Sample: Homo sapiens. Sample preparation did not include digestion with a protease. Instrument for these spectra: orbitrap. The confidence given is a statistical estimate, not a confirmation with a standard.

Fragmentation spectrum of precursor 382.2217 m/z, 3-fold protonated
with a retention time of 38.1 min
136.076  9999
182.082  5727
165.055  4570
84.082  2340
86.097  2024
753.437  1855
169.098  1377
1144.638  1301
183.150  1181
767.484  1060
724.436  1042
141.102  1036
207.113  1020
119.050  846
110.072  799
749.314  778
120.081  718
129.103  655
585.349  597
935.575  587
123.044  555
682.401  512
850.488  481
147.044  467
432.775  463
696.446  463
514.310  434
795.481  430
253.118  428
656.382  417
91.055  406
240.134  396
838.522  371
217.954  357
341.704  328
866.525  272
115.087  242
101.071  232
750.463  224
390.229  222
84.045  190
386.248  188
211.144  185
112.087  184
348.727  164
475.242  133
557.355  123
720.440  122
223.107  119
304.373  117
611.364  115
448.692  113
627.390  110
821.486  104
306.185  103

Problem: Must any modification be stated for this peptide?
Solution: No.

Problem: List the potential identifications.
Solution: RTKQPIPAAY (confidence 0.99)

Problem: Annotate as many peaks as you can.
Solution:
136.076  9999 [immonium Y]
182.082  5727 [y1]
165.055  4570 [n/a]
84.082  2340 [immonium K-NH3]
86.097  2024 [immonium L/I]
753.437  1855 [n/a]
169.098  1377 [internal PA]
1144.638  1301 [n/a]
183.150  1181 [internal PI-CO]
767.484  1060 [n/a]
724.436  1042 [b6]
141.102  1036 [internal PA-CO]
207.113  1020 [n/a]
119.050  846 [n/a]
110.072  799 [n/a]
749.314  778 [n/a]
120.081  718 [n/a]
129.103  655 [n/a]
585.349  597 [n/a]
935.575  587 [n/a]
123.044  555 [n/a]
682.401  512 [n/a]
850.488  481 [n/a]
147.044  467 [n/a]
432.775  463 [n/a]
696.446  463 [n/a]
514.310  434 [b4]
795.481  430 [n/a]
253.118  428 [y2]
656.382  417 [n/a]
91.055  406 [n/a]
240.134  396 [internal PAA]
838.522  371 [n/a]
217.954  357 [n/a]
341.704  328 [n/a]
866.525  272 [n/a]
115.087  242 [n/a]
101.071  232 [immonium Q]
750.463  224 [n/a]
390.229  222 [n/a]
84.045  190 [immonium Q-NH3]
386.248  188 [b3]
211.144  185 [internal PI]
112.087  184 [immonium R-NH3]
348.727  164 [n/a]
475.242  133 [n/a]
557.355  123 [n/a]
720.440  122 [n/a]
223.107  119 [n/a]
304.373  117 [n/a]
611.364  115 [b5]
448.692  113 [n/a]
627.390  110 [n/a]
821.486  104 [b7]
306.185  103 [b5++]

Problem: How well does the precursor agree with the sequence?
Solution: The calculated m/z equals 382.2206; accordingly, the error equals +2.8 ppm.

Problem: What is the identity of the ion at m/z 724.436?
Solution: The ion observed at m/z 724.436 is b6. It represents the first 6 residues (RTKQPI), charge 1+.